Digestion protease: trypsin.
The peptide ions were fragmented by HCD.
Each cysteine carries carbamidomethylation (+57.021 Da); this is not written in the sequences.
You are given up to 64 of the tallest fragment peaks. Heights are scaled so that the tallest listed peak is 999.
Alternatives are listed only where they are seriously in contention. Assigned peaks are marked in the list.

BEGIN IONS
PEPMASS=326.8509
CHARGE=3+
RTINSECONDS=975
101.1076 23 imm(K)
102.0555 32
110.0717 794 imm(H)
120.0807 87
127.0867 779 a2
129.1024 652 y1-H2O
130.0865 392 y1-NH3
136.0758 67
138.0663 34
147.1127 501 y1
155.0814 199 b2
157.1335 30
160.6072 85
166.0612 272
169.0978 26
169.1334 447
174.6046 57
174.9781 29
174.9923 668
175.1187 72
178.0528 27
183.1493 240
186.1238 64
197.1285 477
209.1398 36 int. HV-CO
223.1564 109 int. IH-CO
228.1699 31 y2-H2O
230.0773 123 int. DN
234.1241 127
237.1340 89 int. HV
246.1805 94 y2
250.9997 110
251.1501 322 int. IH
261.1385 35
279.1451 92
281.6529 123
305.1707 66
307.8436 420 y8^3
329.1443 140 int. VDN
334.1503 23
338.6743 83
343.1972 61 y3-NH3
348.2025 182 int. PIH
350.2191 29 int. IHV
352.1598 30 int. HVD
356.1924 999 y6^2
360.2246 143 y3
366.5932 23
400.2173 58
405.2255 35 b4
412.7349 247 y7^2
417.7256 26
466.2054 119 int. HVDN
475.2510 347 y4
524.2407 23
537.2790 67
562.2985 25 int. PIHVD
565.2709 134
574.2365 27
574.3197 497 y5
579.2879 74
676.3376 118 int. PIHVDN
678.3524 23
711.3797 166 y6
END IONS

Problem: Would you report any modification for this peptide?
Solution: No, there is none to report.

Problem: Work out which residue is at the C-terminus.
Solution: Lysine, K.

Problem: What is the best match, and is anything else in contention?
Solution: GPIHVDNVK - confident, 99%